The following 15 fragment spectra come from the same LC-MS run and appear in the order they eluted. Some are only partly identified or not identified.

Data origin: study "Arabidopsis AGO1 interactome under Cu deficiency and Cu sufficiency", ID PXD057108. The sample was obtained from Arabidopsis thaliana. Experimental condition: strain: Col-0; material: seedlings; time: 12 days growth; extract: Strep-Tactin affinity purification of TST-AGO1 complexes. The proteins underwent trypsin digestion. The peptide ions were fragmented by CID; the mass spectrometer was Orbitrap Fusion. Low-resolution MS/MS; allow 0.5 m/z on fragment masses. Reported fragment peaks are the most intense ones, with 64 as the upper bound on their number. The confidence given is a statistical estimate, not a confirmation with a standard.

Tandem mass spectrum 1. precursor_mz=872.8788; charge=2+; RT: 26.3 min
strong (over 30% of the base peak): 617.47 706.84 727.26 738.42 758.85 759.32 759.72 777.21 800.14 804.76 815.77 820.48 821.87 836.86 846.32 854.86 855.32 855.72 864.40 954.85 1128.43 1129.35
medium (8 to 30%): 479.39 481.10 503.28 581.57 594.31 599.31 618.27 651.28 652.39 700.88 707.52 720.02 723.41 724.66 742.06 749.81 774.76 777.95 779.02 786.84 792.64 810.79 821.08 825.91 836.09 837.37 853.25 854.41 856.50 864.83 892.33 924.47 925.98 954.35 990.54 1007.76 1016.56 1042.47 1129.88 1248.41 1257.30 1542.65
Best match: SGSTHFSSTDSGN[Deamidated]FQGK
Assignment confidence: 0.65
Not ruled out: SGSTHFSSTDSGNFQ[Deamidated]GK, 0.30
Fragment ions for the leading candidate: [(479.39, "y4"), (594.31, "y5"), (651.28, "y6"), (738.42, "y7"), (853.25, "y8"), (954.35, "y9"), (1128.43, "y11"), (706.84, "y13 2+"), (617.47, "b6"), (892.33, "b9"), (800.14, "b16 2+"), (599.31, "b6-H2O"), (618.27, "b6 M+1")]

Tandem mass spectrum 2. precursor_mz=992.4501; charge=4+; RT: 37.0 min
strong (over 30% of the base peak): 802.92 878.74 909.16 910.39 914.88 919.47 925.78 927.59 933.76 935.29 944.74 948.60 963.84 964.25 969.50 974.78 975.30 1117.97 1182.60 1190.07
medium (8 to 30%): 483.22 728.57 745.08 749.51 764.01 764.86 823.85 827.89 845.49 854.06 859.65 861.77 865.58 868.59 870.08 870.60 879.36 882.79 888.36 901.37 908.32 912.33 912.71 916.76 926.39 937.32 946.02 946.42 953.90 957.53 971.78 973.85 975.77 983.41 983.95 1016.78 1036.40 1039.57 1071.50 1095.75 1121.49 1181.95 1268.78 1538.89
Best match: DGEGKESSEPSEAKTASAEGLSTN[Deamidated]TGEEASAITHDETSR
Assignment confidence: 0.20
Not ruled out: DGEGKESSEPSEAKTASAEGLSTNTGEEASAITHDETSR with an M+1 precursor, 0.15
Fragment ions for the leading candidate: [(845.49, "y7"), (910.39, "y17 2+"), (953.90, "y18 2+"), (1268.78, "y25 2+"), (912.71, "y27 3+"), (1117.97, "y33 3+"), (919.47, "b9"), (946.02, "b19 2+"), (974.78, "b20 2+"), (927.59, "b28 3+"), (901.37, "b9-H2O"), (1182.60, "y23 2+ or b24 2+")]

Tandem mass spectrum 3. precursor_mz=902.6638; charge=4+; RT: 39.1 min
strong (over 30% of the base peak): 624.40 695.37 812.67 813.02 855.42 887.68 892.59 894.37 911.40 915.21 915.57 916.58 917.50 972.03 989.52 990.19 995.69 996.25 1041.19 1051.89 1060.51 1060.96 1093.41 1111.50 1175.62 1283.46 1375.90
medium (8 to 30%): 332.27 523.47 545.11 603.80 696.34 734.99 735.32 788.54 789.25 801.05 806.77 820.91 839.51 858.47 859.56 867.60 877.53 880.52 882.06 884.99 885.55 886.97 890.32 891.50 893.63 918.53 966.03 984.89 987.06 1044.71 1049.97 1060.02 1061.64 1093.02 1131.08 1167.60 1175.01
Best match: EVLKQENSEGAQEHQ[Deamidated]YTFTQSEQGYAYENAK
Assignment confidence: 0.25
Not ruled out: EVLKQENSEGAQ[Deamidated]EHQYTFTQSEQGYAYENAK, 0.25; EVLKQEN[Deamidated]SEGAQEHQYTFTQSEQGYAYENAK, 0.10; EVLKQ[Deamidated]ENSEGAQEHQYTFTQSEQGYAYENAK, 0.10
Fragment ions for the leading candidate: [(332.27, "y3"), (624.40, "y5"), (695.37, "y6"), (858.47, "y7"), (915.57, "y8"), (894.37, "y23 3+"), (987.06, "b17 2+"), (1060.51, "b18 2+"), (1111.50, "b19 2+"), (1175.01, "b20 2+"), (813.02, "b21 3+"), (1283.46, "b22 2+"), (1375.90, "b24 2+"), (972.03, "b25 3+"), (995.69, "b26 3+"), (1049.97, "b27 3+"), (1093.02, "b28 3+"), (1131.08, "b29 3+"), (1167.60, "b11-H2O"), (696.34, "y6 M+1"), (916.58, "y8 M+1")]

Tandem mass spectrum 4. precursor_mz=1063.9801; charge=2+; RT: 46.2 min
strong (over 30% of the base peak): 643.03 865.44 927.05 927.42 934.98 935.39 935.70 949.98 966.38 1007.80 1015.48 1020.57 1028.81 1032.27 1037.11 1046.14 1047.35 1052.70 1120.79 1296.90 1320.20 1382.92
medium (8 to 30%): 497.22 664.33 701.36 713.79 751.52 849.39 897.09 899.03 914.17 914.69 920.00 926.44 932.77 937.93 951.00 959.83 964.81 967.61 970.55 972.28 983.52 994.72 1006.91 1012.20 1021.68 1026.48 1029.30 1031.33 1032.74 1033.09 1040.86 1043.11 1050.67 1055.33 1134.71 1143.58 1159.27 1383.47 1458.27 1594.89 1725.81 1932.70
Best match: SGNPTNC[Propionamide]TSDITNSFDQVR
Assignment confidence: 0.35
Fragment ions: [(664.33, "y5"), (751.52, "y6"), (865.44, "y7"), (966.38, "y8"), (1382.92, "y12"), (934.98, "y16 2+"), (1020.57, "y18 2+"), (1725.81, "b16"), (1031.33, "b10-NH3"), (1143.58, "b11-H2O")]

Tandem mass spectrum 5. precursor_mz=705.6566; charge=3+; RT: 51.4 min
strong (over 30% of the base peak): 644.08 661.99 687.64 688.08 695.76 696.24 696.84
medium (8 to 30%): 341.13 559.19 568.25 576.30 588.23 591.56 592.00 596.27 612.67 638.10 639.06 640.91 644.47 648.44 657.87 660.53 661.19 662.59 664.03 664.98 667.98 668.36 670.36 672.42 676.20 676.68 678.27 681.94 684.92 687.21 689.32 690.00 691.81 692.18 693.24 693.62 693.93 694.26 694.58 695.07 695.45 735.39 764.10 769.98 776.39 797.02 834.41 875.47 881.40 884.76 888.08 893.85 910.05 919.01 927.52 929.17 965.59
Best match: unidentified

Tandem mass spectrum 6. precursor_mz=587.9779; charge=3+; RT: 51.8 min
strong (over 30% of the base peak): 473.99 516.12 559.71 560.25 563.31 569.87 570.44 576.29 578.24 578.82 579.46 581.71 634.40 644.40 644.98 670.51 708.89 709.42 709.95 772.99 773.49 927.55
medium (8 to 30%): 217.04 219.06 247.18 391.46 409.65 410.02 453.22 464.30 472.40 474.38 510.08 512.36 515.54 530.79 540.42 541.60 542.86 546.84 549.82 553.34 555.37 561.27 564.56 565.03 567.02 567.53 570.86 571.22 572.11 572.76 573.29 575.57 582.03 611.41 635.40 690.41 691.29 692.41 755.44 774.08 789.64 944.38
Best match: DTQEVKLEQGIEMLK with an M+1 precursor
Assignment confidence: 0.99
Fragment ions: [(690.41, "y6"), (410.02, "y7 2+"), (530.79, "y9 2+"), (644.40, "y11 2+"), (708.89, "y12 2+"), (772.99, "y13 2+"), (217.04, "b2"), (472.40, "b8 2+"), (565.03, "b10 2+"), (473.99, "b4 or y8 2+"), (581.71, "precursor-H2O 3+")]

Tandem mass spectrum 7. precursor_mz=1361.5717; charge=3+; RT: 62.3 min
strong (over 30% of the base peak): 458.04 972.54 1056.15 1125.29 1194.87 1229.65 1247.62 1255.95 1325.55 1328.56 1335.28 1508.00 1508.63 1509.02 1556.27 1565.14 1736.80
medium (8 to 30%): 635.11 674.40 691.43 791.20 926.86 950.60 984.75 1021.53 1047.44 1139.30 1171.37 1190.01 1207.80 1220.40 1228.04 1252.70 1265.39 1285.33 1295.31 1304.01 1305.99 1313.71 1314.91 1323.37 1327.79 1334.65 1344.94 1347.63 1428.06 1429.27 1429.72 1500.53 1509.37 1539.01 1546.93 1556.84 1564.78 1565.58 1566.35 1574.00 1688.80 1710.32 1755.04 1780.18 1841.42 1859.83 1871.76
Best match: GFDFGSDDILC[Carbamidomethyl]SYDDYTNQDSSN[Deamidated]GPHSDPAIAASNSNK
Assignment confidence: 0.55
Not ruled out: GFDFGSDDILC[Carbamidomethyl]SYDDYTNQ[Deamidated]DSSNGPHSDPAIAASNSNK, 0.05; GFDFGSDDILC[Carbamidomethyl]SYDDYTN[Deamidated]QDSSNGPHSDPAIAASNSNK, 0.05
Fragment ions for the leading candidate: [(691.43, "y7"), (972.54, "y10"), (791.20, "y16 2+"), (1056.15, "y21 2+"), (1304.01, "y25 2+"), (1508.63, "y28 2+"), (1565.14, "y29 2+"), (1736.80, "y32 2+"), (1780.18, "y33 2+"), (1556.27, "b28 2+"), (674.40, "y7-NH3"), (1047.44, "y21-H2O 2+")]

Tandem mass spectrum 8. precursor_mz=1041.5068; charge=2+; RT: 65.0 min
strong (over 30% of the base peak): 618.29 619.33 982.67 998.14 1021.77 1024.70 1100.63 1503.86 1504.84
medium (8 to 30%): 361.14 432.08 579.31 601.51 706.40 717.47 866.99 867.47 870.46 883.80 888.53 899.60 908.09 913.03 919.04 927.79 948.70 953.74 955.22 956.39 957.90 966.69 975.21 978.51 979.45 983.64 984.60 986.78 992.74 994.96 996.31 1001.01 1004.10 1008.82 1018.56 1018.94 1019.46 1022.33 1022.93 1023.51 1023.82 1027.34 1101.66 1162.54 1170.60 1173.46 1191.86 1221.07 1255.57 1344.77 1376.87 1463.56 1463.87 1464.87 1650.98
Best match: unknown

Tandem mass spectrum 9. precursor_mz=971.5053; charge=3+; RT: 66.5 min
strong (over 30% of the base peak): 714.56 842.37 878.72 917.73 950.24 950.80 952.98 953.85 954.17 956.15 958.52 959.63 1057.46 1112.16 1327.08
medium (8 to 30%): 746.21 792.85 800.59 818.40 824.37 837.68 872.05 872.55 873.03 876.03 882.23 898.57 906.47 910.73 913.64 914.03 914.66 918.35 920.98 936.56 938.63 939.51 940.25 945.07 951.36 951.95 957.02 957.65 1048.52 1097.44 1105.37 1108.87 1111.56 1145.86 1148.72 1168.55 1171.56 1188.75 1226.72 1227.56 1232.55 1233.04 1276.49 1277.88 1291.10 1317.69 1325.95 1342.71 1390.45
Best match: LM[Oxidation]TSELSGNVIDIC[Carbamidomethyl]PVGALTSKPFAFK with an M+1 precursor
Assignment confidence: 0.25
Not ruled out: LM[Oxidation]TSELSGN[Deamidated]VIDIC[Carbamidomethyl]PVGALTSKPFAFK, 0.25
Fragment ions for the leading candidate: [(824.37, "y7"), (818.40, "y15 2+"), (876.03, "y16 2+"), (1048.52, "b10"), (1276.49, "b12")]

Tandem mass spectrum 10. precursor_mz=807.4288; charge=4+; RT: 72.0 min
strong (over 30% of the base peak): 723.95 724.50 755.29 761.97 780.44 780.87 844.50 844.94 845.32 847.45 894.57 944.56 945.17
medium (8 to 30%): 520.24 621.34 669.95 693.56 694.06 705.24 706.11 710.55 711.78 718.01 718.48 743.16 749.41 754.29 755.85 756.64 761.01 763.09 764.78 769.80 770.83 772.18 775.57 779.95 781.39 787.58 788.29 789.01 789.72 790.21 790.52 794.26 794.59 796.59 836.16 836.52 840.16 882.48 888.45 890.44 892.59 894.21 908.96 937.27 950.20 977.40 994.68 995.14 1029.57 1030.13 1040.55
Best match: FKEEDGIDYAAVTVQLPGGERVPFLFTVK with an M+1 precursor
Assignment confidence: 0.90
Fragment ions: [(754.29, "y6"), (723.95, "y13 2+"), (780.87, "y14 2+"), (844.50, "y15 2+"), (894.21, "y16 2+"), (944.56, "y17 2+"), (1029.57, "y19 2+"), (669.95, "b12 2+"), (890.44, "b16 2+")]

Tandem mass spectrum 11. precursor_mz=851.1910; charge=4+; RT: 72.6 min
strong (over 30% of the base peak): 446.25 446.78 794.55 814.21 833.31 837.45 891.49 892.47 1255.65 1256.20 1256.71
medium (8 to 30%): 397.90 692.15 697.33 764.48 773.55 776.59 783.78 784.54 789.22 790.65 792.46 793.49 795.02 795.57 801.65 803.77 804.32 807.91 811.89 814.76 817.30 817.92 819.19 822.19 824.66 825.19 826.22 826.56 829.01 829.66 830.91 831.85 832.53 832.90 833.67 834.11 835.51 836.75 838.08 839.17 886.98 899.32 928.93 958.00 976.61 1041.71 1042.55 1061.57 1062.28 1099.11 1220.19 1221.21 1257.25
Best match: KLTEN[Deamidated]GQAVDLNVVLDKLMNEGGAPPGGFFGGR
Assignment confidence: 0.35
Not ruled out: KLTENGQAVDLNVVLDKLMNEGGAPPGGFFGGR with an M+1 precursor, 0.30; KLTENGQ[Deamidated]AVDLNVVLDKLMNEGGAPPGGFFGGR, 0.05; KLTENGQAVDLN[Deamidated]VVLDKLMNEGGAPPGGFFGGR, 0.05
Fragment ions for the leading candidate: [(697.33, "y7"), (794.55, "y8"), (397.90, "y8 2+"), (891.49, "y9"), (446.25, "y9 2+"), (976.61, "b18 2+"), (1099.11, "b20 2+"), (814.21, "b23 3+"), (1256.20, "b24 2+"), (892.47, "y9 M+1")]

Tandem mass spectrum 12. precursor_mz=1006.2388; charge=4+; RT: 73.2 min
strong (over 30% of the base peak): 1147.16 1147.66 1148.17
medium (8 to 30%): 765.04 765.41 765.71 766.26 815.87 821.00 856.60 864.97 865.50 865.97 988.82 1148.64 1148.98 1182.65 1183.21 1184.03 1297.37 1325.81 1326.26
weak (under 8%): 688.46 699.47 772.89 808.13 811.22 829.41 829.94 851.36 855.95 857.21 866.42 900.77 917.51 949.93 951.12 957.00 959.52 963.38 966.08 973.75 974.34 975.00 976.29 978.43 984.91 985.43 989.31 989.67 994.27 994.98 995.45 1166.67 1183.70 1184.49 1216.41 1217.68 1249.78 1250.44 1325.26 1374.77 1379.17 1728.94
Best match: FQTEGPDHTIFVGDLAPEVTDYMLSDTFKNVYGSVK with an M+1 precursor
Assignment confidence: 0.75
Fragment ions: [(1147.16, "y20 2+"), (765.41, "y20 3+"), (1182.65, "y21 2+"), (1325.26, "y24 2+"), (1374.77, "y25 2+"), (772.89, "b14 2+"), (829.41, "b15 2+"), (1728.94, "b16"), (864.97, "b16 2+ or y23 3+")]

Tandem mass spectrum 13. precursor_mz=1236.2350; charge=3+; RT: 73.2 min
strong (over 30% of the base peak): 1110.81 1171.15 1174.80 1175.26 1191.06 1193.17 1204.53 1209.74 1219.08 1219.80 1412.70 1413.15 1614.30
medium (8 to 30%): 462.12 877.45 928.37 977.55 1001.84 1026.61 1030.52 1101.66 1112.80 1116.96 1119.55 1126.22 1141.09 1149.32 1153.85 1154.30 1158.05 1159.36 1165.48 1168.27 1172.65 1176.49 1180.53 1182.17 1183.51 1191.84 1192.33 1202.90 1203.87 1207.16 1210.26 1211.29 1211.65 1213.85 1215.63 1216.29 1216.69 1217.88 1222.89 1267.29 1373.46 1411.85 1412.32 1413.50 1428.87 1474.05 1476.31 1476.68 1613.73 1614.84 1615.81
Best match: EGPPVFEQPEM[Oxidation]TYEKLMEYGN[Deamidated]MLVMEQENVK
Assignment confidence: 0.10
Not ruled out: EGPPVFEQPEMTYEKLM[Oxidation]EYGN[Deamidated]MLVMEQENVK, 0.10; EGPPVFEQPEMTYEKLM[Oxidation]EYGNMLVMEQ[Deamidated]ENVK, 0.10; EGPPVFEQPEMTYEKLM[Oxidation]EYGNMLVMEQEN[Deamidated]VK, 0.05
Fragment ions for the leading candidate: [(877.45, "y7"), (1175.26, "y19 2+"), (1412.32, "y23 2+"), (1476.31, "y24 2+"), (1614.30, "y26 2+"), (1193.17, "y30 3+"), (1158.05, "b19 2+")]

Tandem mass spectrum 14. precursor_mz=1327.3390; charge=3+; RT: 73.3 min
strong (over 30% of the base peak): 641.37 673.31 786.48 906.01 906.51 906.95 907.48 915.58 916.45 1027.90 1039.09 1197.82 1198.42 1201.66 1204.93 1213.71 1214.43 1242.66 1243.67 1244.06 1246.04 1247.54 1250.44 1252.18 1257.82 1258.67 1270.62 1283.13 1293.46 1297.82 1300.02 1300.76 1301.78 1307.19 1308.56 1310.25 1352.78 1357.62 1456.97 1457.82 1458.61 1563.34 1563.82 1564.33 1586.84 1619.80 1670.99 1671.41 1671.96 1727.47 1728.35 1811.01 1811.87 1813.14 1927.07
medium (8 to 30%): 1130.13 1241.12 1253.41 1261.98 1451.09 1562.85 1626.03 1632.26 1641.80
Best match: IGNNEITILVNDAEKNSDIDPQEAQQ[Deamidated]TLEIAEANLR
Assignment confidence: 0.55
Not ruled out: IGNNEITILVNDAEKNSDIDPQEAQ[Deamidated]QTLEIAEANLR, 0.20
Fragment ions for the leading candidate: [(673.31, "y6"), (786.48, "y7"), (915.58, "y8"), (1258.67, "y11"), (1457.82, "y13"), (1586.84, "y14"), (1811.87, "y16"), (1927.07, "y17"), (1242.66, "y22 2+"), (1307.19, "y23 2+"), (1563.34, "y28 2+"), (1619.80, "y29 2+"), (641.37, "b6"), (1027.90, "b19 2+"), (1197.82, "b22 2+"), (1261.98, "b23 2+"), (1297.82, "b24 2+")]

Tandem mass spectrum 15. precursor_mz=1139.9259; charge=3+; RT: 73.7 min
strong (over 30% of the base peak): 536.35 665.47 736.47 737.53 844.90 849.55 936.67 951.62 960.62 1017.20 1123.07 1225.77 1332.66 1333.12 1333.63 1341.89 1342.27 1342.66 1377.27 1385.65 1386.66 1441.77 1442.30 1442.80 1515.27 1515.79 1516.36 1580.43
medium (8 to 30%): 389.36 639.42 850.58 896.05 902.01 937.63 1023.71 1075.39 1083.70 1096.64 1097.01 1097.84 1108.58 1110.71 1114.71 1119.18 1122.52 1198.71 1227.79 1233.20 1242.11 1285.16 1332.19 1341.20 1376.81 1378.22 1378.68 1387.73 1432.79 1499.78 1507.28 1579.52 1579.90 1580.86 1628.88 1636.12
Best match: LNAQ[Deamidated]LVPKPSEVEALVTEIC[Carbamidomethyl]DSSSIAEFELK
Assignment confidence: 0.45
Not ruled out: LN[Deamidated]AQLVPKPSEVEALVTEIC[Carbamidomethyl]DSSSIAEFELK, 0.45
Fragment ions for the leading candidate: [(389.36, "y3"), (536.35, "y4"), (665.47, "y5"), (736.47, "y6"), (849.55, "y7"), (936.67, "y8"), (1023.71, "y9"), (1110.71, "y10"), (1225.77, "y11"), (1385.65, "y12"), (1341.20, "y24 2+"), (639.42, "b12 2+"), (896.05, "b17 2+"), (960.62, "b18 2+"), (1017.20, "b19 2+"), (1242.11, "b23 2+"), (1285.16, "b24 2+"), (1341.89, "b25 2+"), (1377.27, "b26 2+"), (1441.77, "b27 2+"), (1515.27, "b28 2+"), (1579.90, "b29 2+"), (951.62, "b18-H2O 2+"), (1432.79, "b27-H2O 2+"), (850.58, "y7 M+1"), (937.63, "y8 M+1"), (1386.66, "y12 M+1")]